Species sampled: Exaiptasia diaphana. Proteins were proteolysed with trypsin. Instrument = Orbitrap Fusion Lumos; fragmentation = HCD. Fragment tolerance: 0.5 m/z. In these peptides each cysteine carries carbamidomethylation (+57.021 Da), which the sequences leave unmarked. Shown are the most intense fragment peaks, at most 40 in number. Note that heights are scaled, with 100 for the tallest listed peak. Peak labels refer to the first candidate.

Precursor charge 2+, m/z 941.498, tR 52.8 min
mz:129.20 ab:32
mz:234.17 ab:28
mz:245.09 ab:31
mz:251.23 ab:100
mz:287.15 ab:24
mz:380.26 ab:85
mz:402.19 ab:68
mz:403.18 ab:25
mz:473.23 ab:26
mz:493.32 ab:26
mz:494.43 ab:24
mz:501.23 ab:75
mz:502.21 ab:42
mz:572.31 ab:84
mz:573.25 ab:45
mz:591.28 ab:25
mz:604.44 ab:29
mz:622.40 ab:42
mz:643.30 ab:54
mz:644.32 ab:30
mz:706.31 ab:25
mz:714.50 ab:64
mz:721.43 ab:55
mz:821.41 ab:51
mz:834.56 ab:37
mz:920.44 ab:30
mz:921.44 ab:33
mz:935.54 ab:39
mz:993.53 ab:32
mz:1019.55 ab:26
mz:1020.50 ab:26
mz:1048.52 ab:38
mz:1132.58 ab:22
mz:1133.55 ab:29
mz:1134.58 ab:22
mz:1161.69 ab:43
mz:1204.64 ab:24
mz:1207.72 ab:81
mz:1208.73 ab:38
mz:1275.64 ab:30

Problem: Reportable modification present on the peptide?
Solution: No, there is none to report.

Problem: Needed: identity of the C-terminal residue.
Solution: K, that is, lysine.

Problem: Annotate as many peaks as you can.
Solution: 821.41 is y8 | 935.54 is y9 +N | 1048.52 is y10 +L | 1161.69 is y11 +L | 251.23 is b2 +LH | 380.26 is b3 +E | 493.32 is b4 +L | 622.40 is b5 +E | 721.43 is b6 +V | 834.56 is b7 +L | 129.20 is y1-H2O | 234.17 is b2-NH3 | 604.44 is b5-H2O

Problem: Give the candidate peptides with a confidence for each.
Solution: LHELEVLLNSSNDSIAK, high, 99%